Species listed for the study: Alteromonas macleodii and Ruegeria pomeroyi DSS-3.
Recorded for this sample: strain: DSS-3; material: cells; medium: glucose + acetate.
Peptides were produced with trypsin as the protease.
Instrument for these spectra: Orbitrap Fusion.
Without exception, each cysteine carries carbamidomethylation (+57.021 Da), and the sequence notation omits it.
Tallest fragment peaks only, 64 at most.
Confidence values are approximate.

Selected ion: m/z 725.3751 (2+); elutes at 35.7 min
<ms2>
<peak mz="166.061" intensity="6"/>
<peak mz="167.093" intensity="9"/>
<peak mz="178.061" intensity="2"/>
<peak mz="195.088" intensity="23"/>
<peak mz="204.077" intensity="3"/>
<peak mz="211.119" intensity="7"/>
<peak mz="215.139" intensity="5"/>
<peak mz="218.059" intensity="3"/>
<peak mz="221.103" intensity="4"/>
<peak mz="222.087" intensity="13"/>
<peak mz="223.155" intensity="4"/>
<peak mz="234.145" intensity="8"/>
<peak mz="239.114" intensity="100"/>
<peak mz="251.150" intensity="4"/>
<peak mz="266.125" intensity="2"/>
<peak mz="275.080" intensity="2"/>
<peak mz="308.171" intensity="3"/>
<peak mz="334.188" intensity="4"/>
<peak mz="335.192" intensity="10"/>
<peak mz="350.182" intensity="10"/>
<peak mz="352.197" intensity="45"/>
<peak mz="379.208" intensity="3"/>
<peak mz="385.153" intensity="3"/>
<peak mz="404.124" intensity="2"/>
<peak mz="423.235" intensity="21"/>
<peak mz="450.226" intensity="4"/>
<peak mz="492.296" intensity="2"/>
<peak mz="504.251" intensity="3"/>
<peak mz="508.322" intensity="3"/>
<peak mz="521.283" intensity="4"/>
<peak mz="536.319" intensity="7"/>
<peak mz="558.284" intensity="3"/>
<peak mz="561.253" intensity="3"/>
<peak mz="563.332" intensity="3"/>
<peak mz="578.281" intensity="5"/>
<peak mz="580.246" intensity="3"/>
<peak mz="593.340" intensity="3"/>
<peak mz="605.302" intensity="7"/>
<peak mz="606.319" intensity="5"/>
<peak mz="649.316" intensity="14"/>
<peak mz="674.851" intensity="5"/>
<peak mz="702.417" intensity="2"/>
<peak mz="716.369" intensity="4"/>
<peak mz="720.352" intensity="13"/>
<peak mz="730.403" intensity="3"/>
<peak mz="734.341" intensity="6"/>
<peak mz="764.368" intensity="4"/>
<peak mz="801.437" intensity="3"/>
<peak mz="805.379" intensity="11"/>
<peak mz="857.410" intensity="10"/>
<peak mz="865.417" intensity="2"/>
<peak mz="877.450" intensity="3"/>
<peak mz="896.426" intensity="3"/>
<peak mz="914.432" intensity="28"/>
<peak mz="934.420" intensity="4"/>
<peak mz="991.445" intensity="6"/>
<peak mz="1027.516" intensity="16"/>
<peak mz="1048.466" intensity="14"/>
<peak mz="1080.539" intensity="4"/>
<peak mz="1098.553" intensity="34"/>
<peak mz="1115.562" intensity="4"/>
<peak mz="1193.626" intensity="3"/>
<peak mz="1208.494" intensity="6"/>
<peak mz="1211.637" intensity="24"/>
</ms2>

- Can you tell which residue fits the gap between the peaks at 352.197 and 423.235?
  A gap of 71.038 fits alanine (A), residue mass 71.037.

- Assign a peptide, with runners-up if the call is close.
  THIALGHAAQDTSK
Confidence: 0.99

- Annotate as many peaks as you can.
  167.093 = GH-CO internal; 195.088 = GH internal; 211.119 = a2+; 221.103 = b2-H2O+; 223.155 = HI-CO internal; 234.145 = y2+; 239.114 = b2+; 251.150 = HI internal; 266.125 = GHA internal; 308.171 = LGH internal; 334.188 = b3-H2O+; 335.192 = y3+; 352.197 = b3+; 379.208 = ALGH internal; 423.235 = b4+; 508.322 = a5+; 536.319 = b5+; 558.284 = b11++; 561.253 = y5-NH3+; 578.281 = y5+; 593.340 = b6+; 606.319 = y12++; 649.316 = y6+; 674.851 = y13++; 716.369 = prec-H2O++; 720.352 = y7+; 730.403 = b7+; 801.437 = b8+; 857.410 = y8+; 896.426 = y9-H2O+; 914.432 = y9+; 1027.516 = y10+; 1080.539 = y11-H2O+; 1098.553 = y11+; 1115.562 = b11+; 1193.626 = y12-H2O+; 1211.637 = y12+

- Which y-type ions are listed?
  y2, y3, y5, y6, y7, y8, y9, y10, y11, y12 and y13.

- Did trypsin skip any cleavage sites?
  Zero missed sites.

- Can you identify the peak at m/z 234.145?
  m/z 234.145 is y2+: the last 2 residues (SK), charge 1+.

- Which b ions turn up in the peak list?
  b2, b3, b4, b5, b6, b7, b8 and b11.